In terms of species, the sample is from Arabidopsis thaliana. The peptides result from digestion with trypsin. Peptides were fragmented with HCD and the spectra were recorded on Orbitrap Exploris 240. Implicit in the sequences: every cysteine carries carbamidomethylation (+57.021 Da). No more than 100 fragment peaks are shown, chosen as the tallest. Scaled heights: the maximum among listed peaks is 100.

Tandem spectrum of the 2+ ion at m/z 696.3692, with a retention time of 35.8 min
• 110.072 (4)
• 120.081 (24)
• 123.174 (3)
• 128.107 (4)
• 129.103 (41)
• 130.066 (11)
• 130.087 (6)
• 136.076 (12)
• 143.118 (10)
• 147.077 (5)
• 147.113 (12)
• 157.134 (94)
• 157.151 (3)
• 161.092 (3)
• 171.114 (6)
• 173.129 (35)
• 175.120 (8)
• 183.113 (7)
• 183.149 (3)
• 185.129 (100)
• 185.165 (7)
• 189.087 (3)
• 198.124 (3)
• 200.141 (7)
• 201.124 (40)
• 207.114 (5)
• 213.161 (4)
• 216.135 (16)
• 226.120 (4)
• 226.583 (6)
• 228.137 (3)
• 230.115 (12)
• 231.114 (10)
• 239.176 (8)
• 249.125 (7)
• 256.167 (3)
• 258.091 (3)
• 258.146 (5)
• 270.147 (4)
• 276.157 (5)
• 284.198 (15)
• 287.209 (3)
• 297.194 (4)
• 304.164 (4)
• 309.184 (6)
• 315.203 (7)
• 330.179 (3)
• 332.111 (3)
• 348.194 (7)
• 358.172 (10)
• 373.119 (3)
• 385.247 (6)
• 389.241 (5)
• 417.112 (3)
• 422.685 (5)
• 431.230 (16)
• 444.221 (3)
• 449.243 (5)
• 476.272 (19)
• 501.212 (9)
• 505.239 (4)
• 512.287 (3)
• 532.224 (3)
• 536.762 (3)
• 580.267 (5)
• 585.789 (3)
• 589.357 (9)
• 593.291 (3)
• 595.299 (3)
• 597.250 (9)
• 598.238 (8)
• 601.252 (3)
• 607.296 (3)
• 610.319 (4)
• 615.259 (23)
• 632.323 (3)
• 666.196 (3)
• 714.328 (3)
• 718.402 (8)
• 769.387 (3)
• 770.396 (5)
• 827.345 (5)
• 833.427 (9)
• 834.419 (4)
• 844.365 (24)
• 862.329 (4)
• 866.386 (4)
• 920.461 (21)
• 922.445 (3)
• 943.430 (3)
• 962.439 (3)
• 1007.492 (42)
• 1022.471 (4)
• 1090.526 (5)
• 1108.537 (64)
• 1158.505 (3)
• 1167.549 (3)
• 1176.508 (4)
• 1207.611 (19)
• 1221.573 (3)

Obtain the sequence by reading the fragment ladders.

A precursor at m/z 696.3692 with charge 2+ means a neutral mass of 1390.724 Da.

y fragments, read from the C-terminus, starting with one water and one proton (19.018):
y1 147.113: +128.095 = K
y2 276.157: +129.044 = E
y3 389.241: +113.084 = L/I
y4 476.272: +87.031 = S
y5 589.357: +113.085 = L/I
y6 718.402: +129.045 = E
y7 833.427: +115.025 = D
y8 920.461: +87.034 = S
y9 1007.492: +87.031 = S
y10 1108.537: +101.045 = T
y11 1207.611: +99.074 = V
Difference between MH+ and the last y ion: 184.12 = a gap (could be A + L/I, in either order)

b ladder (N-terminus first), start = proton (1.007):
b2 185.129: +184.122 = a gap (could be A + L/I, in either order)
b3 284.198: +99.069 = V
b4 385.247: +101.049 = T

Combined: <gap 184.122>VTSSDELSLEK. These steps give only the mass of each gap. Leu and Ile weigh the same, so both are written L.

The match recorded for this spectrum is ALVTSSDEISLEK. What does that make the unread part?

AL weighs 184.121, for the gap of 184.122.
The whole peptide comes to 1390.719 Da, against 1390.724 measured.

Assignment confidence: near certain, 99%
Peak assignments: y1 +K 147.113, y2 +E 276.157, y3 +L 389.241, y4 +S 476.272, y5 +I 589.357, y6 +E 718.402, y7 +D 833.427, y8 +S 920.461, y9 +S 1007.492, y10 +T 1108.537, y11 +V 1207.611, b2 +AL 185.129, b3 +V 284.198, b4 +T 385.247, y1-H2O 129.103, y1-NH3 130.087, y2-H2O 258.146, y10-H2O 1090.526, y11-H2O^2 595.299, a2 157.134, TS-CO internal 161.092, VT-CO internal 173.129, VT-H2O internal 183.113, LV-CO internal 185.165, TS internal 189.087, VT internal 201.124, LV internal 213.161, SDE internal 332.111